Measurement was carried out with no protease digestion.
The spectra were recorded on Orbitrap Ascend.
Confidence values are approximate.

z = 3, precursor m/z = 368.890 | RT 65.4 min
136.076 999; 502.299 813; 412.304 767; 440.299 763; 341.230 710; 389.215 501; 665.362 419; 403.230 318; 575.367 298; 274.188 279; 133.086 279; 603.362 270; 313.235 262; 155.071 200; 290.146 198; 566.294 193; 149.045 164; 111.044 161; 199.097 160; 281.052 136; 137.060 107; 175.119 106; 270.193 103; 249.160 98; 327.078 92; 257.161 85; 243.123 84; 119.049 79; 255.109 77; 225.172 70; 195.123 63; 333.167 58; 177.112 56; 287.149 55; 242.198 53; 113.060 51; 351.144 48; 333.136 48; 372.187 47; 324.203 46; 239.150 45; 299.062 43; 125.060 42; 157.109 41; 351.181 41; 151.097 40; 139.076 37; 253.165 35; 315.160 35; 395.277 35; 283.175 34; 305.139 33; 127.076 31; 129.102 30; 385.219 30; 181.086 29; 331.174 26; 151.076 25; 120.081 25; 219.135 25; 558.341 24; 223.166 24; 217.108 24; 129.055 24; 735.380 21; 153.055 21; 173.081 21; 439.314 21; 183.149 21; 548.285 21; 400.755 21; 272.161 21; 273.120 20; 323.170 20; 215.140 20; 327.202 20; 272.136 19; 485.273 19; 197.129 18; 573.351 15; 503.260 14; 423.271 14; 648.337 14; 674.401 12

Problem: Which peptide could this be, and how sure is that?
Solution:
  RLAVYIDRV (99%)

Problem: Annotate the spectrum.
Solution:
| m/z | ion |
|---|---|
| 136.076 | immonium Y |
| 502.299 | y4 |
| 412.304 | a4 |
| 440.299 | b4 |
| 341.230 | b3 |
| 389.215 | y3 |
| 665.362 | y5 |
| 575.367 | a5 |
| 274.188 | y2 |
| 603.362 | b5 |
| 313.235 | a3 |
| 270.193 | b2 |
| 257.161 | y2-NH3 |
| 242.198 | a2 |
| 372.187 | y3-NH3 |
| 324.203 | b3-NH3 |
| 253.165 | b2-NH3 |
| 385.219 | IDR internal |
| 548.285 | YIDR internal |
| 272.136 | DR internal |
| 485.273 | y4-NH3 |
| 423.271 | b4-NH3 |
| 648.337 | y5-NH3 |